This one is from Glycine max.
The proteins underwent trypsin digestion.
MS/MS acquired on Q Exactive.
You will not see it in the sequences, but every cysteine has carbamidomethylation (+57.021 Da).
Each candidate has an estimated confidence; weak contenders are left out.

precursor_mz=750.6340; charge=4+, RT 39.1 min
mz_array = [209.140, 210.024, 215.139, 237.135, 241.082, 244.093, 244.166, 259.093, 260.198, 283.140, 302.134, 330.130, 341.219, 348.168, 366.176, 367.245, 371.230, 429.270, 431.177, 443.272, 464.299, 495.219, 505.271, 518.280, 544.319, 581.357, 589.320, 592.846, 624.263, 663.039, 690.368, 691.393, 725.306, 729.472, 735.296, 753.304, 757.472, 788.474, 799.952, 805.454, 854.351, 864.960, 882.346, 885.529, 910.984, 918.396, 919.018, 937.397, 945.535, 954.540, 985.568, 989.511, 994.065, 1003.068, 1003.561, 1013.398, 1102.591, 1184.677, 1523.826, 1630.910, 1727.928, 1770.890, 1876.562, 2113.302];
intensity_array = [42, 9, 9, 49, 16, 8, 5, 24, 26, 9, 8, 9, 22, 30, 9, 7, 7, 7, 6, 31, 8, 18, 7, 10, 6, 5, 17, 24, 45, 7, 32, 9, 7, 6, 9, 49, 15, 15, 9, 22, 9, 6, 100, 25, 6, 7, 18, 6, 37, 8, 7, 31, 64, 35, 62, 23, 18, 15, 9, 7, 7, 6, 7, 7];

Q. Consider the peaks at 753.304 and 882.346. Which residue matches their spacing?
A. Observed 129.042, residue mass 129.043, matched to glutamate (E).

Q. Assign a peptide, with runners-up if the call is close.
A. HVEEEEEMPPLRPPVQLGEITAEELK (prob. 0.99)

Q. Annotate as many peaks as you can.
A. y2 260.198 | y4 518.280 | y5 589.320 | y6 690.368 | y9 989.511 | y10 1102.591 | y14 1523.826 | y17(2+) 945.535 | y18(2+) 994.065 | y18(3+) 663.039 | b2 237.135 | b3 366.176 | b4 495.219 | b5 624.263 | b6 753.304 | b7 882.346 | b8 1013.398 | y3-H2O 371.230 | b3-H2O 348.168 | b6-H2O 735.296 | a2 209.140 | a6 725.306 | a7 854.351 | int(IT) 215.139 | int(EE-H2O) 241.082 | int(EE) 259.093 | int(TAE) 302.134 | int(AEE) 330.130 | int(VQL) 341.219 | int(PLR) 367.245 | int(TAEE) 431.177 | int(PPLR) 464.299